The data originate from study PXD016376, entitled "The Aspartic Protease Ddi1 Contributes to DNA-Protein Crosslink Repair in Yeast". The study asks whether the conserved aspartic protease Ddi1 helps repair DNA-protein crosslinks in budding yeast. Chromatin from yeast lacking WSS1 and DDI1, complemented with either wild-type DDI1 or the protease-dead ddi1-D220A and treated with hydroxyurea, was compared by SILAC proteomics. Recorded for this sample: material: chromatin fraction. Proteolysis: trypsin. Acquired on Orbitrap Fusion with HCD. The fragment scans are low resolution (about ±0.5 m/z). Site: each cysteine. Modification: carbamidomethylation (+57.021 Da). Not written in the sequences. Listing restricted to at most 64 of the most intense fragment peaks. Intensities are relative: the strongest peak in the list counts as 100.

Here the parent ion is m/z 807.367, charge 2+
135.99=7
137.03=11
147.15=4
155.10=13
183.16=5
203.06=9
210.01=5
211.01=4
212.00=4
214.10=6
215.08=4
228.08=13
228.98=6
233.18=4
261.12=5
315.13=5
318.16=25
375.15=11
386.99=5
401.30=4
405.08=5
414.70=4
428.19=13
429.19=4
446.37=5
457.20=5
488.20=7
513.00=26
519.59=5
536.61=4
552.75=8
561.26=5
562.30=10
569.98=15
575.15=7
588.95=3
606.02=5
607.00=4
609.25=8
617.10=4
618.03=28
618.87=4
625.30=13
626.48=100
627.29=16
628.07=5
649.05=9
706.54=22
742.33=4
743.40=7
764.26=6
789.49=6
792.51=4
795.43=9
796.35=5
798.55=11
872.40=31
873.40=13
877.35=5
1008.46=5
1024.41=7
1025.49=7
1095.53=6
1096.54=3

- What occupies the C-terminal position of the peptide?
  Lysine, i.e. K.

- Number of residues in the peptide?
  14 residues long.

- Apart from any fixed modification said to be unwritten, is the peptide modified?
  Yes, the peptide is modified: a heavy SILAC label on K7 and a heavy SILAC label on K14.

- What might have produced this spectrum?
  SDDSNSK(+8)PNVDEYK(+8)
Conf.: 0.99

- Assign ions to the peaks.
  y1 155.10, y4 562.30, y7 872.40, y8 1008.46, y9 1095.53, y12++ 706.54, b2 203.06, b4 405.08, b7 742.33, y1-H2O 137.03, y2 or b3 318.16, y11++ or b12++ 649.05, precursor-H2O++ 798.55, immonium Y 135.99, y7 isotope 873.40, y9 isotope 1096.54